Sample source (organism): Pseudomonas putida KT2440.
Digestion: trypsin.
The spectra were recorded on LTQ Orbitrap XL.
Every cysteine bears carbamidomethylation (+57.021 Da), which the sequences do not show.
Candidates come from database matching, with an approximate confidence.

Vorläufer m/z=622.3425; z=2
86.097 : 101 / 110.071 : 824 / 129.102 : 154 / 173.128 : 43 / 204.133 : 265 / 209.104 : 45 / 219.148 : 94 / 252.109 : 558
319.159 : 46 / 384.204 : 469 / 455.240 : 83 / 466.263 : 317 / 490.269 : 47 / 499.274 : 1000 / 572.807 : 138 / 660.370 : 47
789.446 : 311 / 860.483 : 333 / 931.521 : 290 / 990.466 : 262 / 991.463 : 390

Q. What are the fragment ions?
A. immonium L/I = 86.097 | immonium H = 110.071 | y1-H2O = 129.102 | y2 = 204.133 | internal HA = 209.104 | a2 = 219.148 | y3 = 319.159 | b3 = 384.204 | b4 = 455.240 | y10-H2O++ = 490.269 | y10++ = 499.274 | y11++ = 572.807 | y8 = 789.446 | y9 = 860.483

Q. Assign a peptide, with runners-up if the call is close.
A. VFHAGTALKDGK
Posterior probability: 0.99